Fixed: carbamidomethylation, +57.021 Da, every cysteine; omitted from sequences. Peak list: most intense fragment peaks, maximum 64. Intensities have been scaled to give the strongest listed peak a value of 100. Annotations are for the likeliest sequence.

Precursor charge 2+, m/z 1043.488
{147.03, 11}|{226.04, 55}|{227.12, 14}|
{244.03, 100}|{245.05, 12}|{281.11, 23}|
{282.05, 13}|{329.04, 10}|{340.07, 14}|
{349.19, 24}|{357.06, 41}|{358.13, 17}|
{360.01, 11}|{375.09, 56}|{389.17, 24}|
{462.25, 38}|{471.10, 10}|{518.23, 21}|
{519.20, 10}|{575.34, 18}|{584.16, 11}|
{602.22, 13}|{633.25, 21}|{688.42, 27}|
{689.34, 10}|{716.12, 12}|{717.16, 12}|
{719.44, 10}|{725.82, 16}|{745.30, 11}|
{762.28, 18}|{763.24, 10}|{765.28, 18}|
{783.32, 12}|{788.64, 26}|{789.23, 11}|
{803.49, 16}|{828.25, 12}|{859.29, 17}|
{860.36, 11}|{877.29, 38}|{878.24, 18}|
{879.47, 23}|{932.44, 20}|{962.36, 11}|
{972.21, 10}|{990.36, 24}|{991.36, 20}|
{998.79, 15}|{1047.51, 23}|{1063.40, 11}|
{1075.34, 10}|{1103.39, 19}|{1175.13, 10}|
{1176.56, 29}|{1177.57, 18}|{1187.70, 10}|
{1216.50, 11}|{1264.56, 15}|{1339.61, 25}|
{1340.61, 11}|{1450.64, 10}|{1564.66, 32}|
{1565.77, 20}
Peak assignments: 147.03 -> y1, 226.04 -> b2-H2O, 244.03 -> b2, 349.19 -> y3, 357.06 -> b3-H2O, 375.09 -> b3, 462.25 -> y4, 575.34 -> y5, 602.22 -> b5-NH3, 688.42 -> y6, 689.34 -> y6 iso1, 803.49 -> y7, 932.44 -> y8, 1047.51 -> y9, 1176.56 -> y10, 1177.57 -> y10 iso1, 1339.61 -> y11, 1340.61 -> y11 iso1, 1450.64 -> y12-NH3, 1564.66 -> y13, 1565.77 -> y13 iso1
Match: ENMFPQYEDEDLILTTK
Estimated confidence: 99%
Modified residues: none; Formula: C92H140N20O33S; Calculated mass: 2084.9612 Da; Matched intensity: 48%; Bond coverage: 13 of 16; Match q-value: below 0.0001; Organism: Trichodesmium erythraeum; Observed mass: 2084.961 Da; Order taken from the database: E1-N2, P5-Q6

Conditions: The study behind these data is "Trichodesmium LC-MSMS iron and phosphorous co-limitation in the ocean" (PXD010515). The sample was sourced from Trichodesmium erythraeum IMS101. Sample conditions: strain: IMS101. Enzymatic digestion was performed using trypsin. These spectra were measured on Orbitrap Fusion. Fragment masses are of low resolution, good to about 0.5 m/z.